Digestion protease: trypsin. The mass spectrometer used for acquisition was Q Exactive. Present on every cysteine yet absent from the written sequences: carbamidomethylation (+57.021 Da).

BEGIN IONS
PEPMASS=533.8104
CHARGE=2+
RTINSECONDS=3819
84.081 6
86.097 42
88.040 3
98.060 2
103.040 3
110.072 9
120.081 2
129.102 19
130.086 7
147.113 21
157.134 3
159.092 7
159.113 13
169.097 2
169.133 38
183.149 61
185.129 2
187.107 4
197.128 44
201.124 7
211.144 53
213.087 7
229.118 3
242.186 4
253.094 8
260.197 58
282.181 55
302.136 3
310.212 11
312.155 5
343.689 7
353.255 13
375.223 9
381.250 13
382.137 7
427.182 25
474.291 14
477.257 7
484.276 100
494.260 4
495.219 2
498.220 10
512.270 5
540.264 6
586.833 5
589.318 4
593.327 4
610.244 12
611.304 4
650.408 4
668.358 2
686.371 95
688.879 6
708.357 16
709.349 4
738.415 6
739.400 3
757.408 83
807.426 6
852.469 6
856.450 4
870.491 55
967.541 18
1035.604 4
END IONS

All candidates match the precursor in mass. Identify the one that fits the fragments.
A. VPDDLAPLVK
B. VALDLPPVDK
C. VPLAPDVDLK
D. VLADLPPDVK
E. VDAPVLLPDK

It is C, VPLAPDVDLK. b and y ions matched to peaks: 10 for A, 3 for B, 16 for C, 3 for D and 3 for E.

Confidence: 99%
Peak annotations: 484.276: y9++; 686.371: y6+; 757.408: y7+; 183.149: int(PL-CO); 260.197: y2+; 870.491: y8+; 282.181: int(PLA); 211.144: int(PL); 197.128: b2+; 86.097: L/I immonium; 169.133: a2+; 427.182: int(PDVD); 147.113: y1+; 129.102: y1-H2O+; 967.541: y9+; 474.291: y4+; 381.250: b4+; 353.255: a4+; 310.212: b3+; 375.223: y3+; 201.124: int(DL-CO); 343.689: y6++; 130.086: y1-NH3+; 213.087: int(PD); 807.426: b8+; 84.081: K-NH3 immonium; 540.264: int(PDVDL); 312.155: int(PDV); 593.327: b6+; 494.260: int(PLAPD); 242.186: y2-H2O+; 589.318: y5+; 229.118: int(DL); 88.040: D immonium; 739.400: y7-H2O+; 157.134: int(LA-CO); 185.129: int(LA); 668.358: y6-H2O+; 169.097: int(AP)